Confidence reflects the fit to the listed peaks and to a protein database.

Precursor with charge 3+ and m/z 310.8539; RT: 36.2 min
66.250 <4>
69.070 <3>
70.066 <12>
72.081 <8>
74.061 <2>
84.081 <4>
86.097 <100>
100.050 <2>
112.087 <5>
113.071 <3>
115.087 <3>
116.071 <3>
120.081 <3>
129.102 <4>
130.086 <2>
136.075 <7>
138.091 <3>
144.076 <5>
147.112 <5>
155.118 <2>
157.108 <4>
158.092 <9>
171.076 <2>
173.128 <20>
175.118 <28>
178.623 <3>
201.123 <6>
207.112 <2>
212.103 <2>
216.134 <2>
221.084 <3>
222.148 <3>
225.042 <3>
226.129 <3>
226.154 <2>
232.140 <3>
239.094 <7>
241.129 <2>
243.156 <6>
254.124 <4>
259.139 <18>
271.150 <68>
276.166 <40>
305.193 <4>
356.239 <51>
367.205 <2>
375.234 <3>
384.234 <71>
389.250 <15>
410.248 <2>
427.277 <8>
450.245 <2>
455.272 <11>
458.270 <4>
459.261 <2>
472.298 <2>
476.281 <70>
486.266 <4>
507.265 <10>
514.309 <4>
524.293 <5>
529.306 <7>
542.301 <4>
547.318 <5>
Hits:
- RNLASITR [very strong, 99%]
Modifications: none
Chemical formula: C38H71N15O12
Calculated mass: 929.5407 Da
Mass error: -0.8 ppm
Share of listed intensity explained: 81%
Backbone bonds with an ion: 6 of 7
Organism: Mus musculus
Residues whose order the peaks leave open: R1-N2
Assignments: 175.12 (y1), 276.17 (y2), 389.25 (y3), 476.28 (y4), 547.32 (y5), 271.15 (b2), 384.23 (b3), 455.27 (b4), 542.30 (b5), 157.11 (y1-H2O), 158.09 (y1-NH3), 259.14 (y2-NH3), 458.27 (y4-H2O), 529.31 (y5-H2O), 254.12 (b2-NH3), 367.21 (b3-NH3), 524.29 (b5-H2O), 243.16 (a2), 356.24 (a3), 427.28 (a4), 514.31 (a5), 173.13 (internal-SI-CO), 201.12 (internal-SI), 74.06 (imm. T), 86.10 (imm. L/I), 112.09 (imm. R-NH3)

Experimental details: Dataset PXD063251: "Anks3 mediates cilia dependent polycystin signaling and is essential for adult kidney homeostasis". The sample originates from Mus musculus. Recorded for this sample: strain: Pkd1 flox/flox; Pax8rtTA; TetOCre; material: primary kidney cell culture; extract: anti-Anks3 immunoprecipitate, 75 kDa gel band. Cleaved with trypsin. Tandem mass spectra were obtained on Q Exactive Plus.